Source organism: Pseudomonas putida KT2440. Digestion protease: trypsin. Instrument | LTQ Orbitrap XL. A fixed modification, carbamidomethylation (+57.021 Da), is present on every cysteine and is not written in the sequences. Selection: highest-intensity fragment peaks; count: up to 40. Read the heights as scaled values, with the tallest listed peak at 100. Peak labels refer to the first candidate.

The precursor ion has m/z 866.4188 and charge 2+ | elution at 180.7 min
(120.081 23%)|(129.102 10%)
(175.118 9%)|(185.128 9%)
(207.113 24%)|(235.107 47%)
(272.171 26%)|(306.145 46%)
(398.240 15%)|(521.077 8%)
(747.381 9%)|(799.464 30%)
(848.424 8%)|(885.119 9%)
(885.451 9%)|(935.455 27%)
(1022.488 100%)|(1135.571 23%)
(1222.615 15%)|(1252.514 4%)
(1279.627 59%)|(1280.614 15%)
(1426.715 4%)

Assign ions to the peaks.
175.118: y1 +R; 272.171: y2 +P; 747.381: y7; 848.424: y8 +T; 935.455: y9 +S; 1022.488: y10 +S; 1135.571: y11 +I; 1222.615: y12 +S; 1279.627: y13 +G; 1426.715: y14 +F; 235.107: b2 +SF; 306.145: b3 +A; 207.113: a2; 120.081: immonium F

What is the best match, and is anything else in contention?
SFAFGSISSTSGSLMPR [99%]

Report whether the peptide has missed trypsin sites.
No missed sites.

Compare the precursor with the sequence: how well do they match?
The expected m/z is 866.4222, making the error -3.9 ppm.